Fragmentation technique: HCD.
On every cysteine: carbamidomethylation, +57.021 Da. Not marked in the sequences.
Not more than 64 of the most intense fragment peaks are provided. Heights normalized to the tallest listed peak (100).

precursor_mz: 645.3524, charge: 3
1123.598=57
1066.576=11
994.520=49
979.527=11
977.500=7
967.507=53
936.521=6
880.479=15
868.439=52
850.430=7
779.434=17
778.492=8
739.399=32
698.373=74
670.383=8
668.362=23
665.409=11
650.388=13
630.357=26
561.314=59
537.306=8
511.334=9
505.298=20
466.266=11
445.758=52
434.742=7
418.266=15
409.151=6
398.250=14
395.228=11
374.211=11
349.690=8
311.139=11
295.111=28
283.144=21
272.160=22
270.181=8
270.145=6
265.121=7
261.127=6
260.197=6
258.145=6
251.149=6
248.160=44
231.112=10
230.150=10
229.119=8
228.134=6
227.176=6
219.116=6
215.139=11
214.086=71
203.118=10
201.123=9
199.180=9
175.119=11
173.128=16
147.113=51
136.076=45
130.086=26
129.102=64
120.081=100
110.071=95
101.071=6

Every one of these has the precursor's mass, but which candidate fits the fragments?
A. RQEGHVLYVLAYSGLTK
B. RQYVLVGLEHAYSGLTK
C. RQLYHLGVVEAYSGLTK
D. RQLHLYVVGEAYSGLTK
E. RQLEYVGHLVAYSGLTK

RQLYHLGVVEAYSGLTK, option C. For the b and y ions, the match counts are 6 for A, 6 for B, 15 for C, 9 for D and 7 for E.

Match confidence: very strong, 99%
Annotation:
110.07: imm H
698.37: b5
129.10: y1-H2O
561.31: b4
1123.60: y11
967.51: y9
868.44: y8
147.11: y1
136.08: imm Y
248.16: y2
739.40: y7
130.09: y1-NH3
668.36: y6
272.16: internal GLT
505.30: y5
418.27: y4
880.48: y16-H2O^2
398.25: b3
1066.58: y10
215.14: internal LT
230.15: y2-H2O
201.12: y4-NH3^2
229.12: internal VE
270.18: internal LGV
349.69: b5^2
434.74: b7^2
850.43: y8-H2O
258.15: internal SGL
251.15: internal HL
101.07: imm Q